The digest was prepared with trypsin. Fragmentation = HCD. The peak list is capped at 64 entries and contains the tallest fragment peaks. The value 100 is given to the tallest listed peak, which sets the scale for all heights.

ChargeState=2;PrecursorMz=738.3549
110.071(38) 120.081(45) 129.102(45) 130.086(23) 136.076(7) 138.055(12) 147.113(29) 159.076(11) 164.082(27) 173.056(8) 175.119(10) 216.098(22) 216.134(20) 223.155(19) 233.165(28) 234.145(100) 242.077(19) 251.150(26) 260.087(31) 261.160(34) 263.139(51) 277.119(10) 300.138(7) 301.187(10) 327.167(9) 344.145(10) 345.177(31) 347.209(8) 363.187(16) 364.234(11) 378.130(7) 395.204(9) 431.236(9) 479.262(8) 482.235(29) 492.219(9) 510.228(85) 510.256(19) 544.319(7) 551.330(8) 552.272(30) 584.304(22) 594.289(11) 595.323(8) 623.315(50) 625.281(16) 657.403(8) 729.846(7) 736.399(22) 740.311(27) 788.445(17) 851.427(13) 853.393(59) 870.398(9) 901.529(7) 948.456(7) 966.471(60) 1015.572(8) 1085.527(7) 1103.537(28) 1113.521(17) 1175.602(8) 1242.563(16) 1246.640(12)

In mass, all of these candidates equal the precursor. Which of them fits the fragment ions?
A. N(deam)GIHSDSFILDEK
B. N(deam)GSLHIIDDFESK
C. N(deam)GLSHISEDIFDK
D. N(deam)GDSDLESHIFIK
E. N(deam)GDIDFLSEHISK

B, i.e. N(deam)GSLHIIDDFESK.

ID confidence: 99%
Identified fragments: 110.071 imm. H | 120.081 imm. F | 129.102 y1-H2O | 130.086 y1-NH3 | 147.113 y1 | 173.056 b2 | 216.134 y2-H2O | 223.155 int(LH-CO) | 234.145 y2 | 242.077 b3-H2O | 251.150 int(LH) | 260.087 b3 | 277.119 int(FE) | 344.145 int(IDD) | 345.177 y3-H2O | 363.187 y3 | 364.234 int(LHI) | 378.130 int(DDF) | 395.204 int(GSLH) | 479.262 int(HIID) | 482.235 a5 | 492.219 b5-H2O | 510.228 b5 | 510.256 y4 | 552.272 y9 2+ | 595.323 a6 | 623.315 b6 | 625.281 y5 | 729.846 parent-NH3 2+ | 736.399 b7 | 740.311 y6 | 851.427 b8 | 853.393 y7 | 1085.527 y9-H2O | 1103.537 y9 | 1113.521 b10 | 1242.563 b11